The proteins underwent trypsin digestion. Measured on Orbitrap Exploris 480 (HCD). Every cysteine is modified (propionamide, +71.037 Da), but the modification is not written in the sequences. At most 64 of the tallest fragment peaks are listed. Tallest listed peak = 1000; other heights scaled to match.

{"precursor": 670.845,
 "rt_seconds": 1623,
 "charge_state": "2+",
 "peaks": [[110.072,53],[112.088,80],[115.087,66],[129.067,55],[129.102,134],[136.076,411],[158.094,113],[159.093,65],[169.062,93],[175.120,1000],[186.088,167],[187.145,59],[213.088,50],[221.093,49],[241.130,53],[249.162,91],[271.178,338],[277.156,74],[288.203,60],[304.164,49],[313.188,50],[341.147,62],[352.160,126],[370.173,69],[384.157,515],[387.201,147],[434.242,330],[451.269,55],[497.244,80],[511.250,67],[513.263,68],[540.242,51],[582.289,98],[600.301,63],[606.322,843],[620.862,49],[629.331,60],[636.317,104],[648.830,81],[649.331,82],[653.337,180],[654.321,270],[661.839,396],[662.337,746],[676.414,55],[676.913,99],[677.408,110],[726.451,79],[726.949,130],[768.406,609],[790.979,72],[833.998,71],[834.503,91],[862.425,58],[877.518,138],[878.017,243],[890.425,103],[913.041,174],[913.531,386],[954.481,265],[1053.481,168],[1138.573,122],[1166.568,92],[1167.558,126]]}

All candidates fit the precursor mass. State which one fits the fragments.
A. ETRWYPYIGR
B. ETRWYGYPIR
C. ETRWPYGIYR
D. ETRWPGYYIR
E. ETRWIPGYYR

(D)
Match counts for b and y ions: 6 for A, 8 for B, 8 for C, 10 for D and 6 for E.

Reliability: confident
What each peak is: y1 at 175.120, y2 at 288.203, y3 at 451.269, y6 at 768.406, y7 at 954.481, y9²⁺ at 606.322, b3 at 387.201, b7 at 890.425, b8 at 1053.481, b9 at 1166.568, y1-NH3 at 158.094, y2-NH3 at 271.178, y3-NH3 at 434.242, y5-NH3 at 654.321, b2-H2O at 213.088, b3-NH3 at 370.173, a7 at 862.425, a9 at 1138.573, prec-H2O²⁺ at 661.839, prec-NH3²⁺ at 662.337, int GY at 221.093, int YI-CO at 249.162, int YI at 277.156, int GYY at 384.157, int GYYI at 497.244, immonium R-NH3 at 112.088, immonium Y at 136.076, immonium W at 159.093